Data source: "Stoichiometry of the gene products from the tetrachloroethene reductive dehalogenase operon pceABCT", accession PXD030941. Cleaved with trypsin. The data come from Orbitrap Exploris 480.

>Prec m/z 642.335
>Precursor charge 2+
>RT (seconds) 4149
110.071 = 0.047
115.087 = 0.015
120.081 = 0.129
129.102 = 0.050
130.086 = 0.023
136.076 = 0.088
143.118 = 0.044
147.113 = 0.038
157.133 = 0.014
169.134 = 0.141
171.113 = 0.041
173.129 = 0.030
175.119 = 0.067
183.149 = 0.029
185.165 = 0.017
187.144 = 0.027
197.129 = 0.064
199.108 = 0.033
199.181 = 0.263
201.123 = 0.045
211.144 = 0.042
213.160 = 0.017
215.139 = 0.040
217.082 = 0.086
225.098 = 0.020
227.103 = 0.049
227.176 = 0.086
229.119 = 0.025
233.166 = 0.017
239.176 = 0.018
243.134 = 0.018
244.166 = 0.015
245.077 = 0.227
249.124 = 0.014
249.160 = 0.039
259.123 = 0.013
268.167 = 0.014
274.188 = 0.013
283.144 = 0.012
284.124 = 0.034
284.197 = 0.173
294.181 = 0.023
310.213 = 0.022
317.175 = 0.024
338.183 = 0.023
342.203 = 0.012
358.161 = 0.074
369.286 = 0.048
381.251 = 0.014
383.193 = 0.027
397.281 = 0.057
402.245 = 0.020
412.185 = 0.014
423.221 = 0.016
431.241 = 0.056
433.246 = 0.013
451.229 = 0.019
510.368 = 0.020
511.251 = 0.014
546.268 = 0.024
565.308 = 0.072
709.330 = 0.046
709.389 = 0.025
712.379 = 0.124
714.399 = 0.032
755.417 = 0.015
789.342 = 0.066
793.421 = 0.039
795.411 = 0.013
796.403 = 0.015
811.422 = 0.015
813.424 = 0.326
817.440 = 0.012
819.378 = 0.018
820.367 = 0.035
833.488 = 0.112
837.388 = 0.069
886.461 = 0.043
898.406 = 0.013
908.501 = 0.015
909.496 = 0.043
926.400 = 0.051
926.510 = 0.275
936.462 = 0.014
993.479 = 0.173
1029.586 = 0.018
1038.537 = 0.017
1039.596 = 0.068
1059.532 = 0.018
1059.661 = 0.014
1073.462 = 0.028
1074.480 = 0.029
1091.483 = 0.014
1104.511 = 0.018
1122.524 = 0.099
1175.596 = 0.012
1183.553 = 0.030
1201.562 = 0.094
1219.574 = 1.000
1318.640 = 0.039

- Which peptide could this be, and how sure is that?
  * DEILTFYLNR: high

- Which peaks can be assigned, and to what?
  imm. F (120.081), imm. Y (136.076), y1 (175.119), a2 (217.082), b2 (245.077), b3 (358.161), y3 (402.245), internal-TFY (412.185), y4 (565.308), y5 (712.379), y6-H2O (795.411), y6-NH3 (796.403), y6 (813.424), y7-H2O (908.501), y7 (926.510), y8 (1039.596)
Apparently also in the isolation window: LIGLLPVPEGVQYDHFK (3+), giving y1 (147.113), b2 (227.176), b3 (284.197), y2 (294.181), b4 (397.281), y3 (431.241), b5 (510.368), y4 (546.268), y5 (709.330), y6 (837.388), y7 (936.462), y8 (993.479), y9 (1122.524), y10 (1219.574), y11 (1318.640)